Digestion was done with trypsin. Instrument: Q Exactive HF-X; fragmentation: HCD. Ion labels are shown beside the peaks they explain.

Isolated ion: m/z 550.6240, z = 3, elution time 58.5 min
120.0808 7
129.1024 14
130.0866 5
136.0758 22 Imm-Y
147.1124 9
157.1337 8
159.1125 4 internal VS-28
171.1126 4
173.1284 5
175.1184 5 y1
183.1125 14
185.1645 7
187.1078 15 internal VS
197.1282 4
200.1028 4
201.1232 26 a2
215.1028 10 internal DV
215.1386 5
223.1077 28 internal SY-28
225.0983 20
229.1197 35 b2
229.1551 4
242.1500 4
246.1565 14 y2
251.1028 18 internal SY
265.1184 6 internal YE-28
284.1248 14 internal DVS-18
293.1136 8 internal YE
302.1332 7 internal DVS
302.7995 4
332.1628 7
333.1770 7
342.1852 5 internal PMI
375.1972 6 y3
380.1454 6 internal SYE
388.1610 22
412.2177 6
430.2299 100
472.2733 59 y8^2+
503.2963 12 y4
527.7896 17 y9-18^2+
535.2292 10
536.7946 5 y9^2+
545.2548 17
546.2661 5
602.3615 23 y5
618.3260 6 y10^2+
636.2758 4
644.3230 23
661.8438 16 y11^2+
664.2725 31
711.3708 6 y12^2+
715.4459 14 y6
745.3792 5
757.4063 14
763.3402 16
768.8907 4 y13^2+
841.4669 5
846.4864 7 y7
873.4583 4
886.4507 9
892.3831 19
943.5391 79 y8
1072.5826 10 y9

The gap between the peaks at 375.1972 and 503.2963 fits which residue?
For a gap of 128.0991, the match is lysine (K), with residue mass 128.0950.

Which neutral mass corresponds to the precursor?
1648.850 Da. Working: subtract the proton mass 1.00728 from the m/z, then multiply by 3.

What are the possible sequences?
LDVSYEPMIVKEAR (confident)
Looks chimeric with: SHYFEVEIVDPGEK (3+, m/z 550.27): y1 147.1124, b2 225.0983, y3 333.1770, b3 388.1610, y4 430.2299, b4 535.2292, y5 545.2548, y6 644.3230, b5 664.2725, y7 757.4063, b6 763.3402, y8 886.4507, b7 892.3831